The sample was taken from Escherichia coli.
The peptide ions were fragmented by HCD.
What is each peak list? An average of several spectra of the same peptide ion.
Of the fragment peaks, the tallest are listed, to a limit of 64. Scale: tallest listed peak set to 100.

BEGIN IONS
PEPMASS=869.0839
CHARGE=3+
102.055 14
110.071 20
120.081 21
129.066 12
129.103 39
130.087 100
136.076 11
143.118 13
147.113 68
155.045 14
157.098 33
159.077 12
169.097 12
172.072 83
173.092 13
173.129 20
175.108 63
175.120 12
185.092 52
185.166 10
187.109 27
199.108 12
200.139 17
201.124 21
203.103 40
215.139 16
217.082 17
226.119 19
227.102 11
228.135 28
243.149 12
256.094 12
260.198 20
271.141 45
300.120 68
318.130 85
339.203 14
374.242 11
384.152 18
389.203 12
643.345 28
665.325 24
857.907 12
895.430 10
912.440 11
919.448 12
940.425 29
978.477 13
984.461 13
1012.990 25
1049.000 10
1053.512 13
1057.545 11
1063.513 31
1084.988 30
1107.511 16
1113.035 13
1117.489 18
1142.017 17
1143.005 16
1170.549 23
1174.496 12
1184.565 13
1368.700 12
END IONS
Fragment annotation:
147.113: y1 +K
260.198: y2 +I
374.242: y3 +N
643.345: y6 +PGD
203.103: b2 +TT
318.130: b3 +D
129.103: y1-H2O
130.087: y1-NH3
185.092: b2-H2O
300.120: b3-H2O
175.108: a2
384.152: internal-PGDN
102.055: Imm-E
Putative peptide: TTDVTGT[Carbamyl]IELPEGVEM[Oxidation]VMPGDNIK (fair, 65%); alternatively TTDVTGT[Carbamyl]IELPEGVEMVM[Oxidation]PGDNIK (speculative, 25%)